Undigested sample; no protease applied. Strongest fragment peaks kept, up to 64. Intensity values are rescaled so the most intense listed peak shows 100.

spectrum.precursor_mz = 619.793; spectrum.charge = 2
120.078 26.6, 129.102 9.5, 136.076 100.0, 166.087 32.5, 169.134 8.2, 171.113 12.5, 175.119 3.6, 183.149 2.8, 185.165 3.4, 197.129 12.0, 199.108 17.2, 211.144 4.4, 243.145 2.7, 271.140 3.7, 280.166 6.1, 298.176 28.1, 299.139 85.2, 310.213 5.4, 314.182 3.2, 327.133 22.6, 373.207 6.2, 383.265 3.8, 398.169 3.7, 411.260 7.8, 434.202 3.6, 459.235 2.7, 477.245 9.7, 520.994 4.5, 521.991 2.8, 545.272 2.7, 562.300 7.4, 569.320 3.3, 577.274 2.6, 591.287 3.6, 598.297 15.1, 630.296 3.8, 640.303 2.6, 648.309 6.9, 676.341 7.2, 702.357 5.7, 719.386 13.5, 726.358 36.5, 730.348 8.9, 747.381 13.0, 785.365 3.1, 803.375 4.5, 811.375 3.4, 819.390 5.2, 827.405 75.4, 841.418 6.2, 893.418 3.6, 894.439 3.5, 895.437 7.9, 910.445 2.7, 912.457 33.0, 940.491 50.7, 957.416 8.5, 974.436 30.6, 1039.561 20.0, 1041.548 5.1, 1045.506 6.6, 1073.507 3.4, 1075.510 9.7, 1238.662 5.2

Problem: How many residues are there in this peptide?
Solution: 10 amino acid residues.

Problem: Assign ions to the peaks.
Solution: y1 +F at 166.09, y7 at 841.42, y8 +A at 912.46, y9 +Y at 1075.51, b2 +YY at 327.13, b3 +A at 398.17, b5 +NK at 640.30, b6 +Y at 803.38, b8 +NG at 974.44, b9 +V at 1073.51, y8-NH3 at 895.44, b6-H2O at 785.37, b8-NH3 at 957.42, a2 at 299.14, a9 at 1045.51, int(NK) at 243.15, int(NGV) at 271.14, int(ANK) at 314.18, int(YNGV) at 434.20, int(YANK) at 477.25, imm Y at 136.08

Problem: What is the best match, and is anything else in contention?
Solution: YYANKYNGVF
Assignment confidence: confident, 99%
Other possibilities: -

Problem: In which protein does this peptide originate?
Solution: Albumin (ALB, P02769, Bos taurus), residues 179 to 188.

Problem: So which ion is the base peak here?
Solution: m/z: 136.076 | Ion: imm Y | Description: the immonium ion of tyrosine

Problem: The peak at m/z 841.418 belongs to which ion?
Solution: The ion observed at m/z 841.418 is y7. It represents the last 7 residues (NKYNGVF), charge 1+.

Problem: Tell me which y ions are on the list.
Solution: y1, y7, y8 and y9.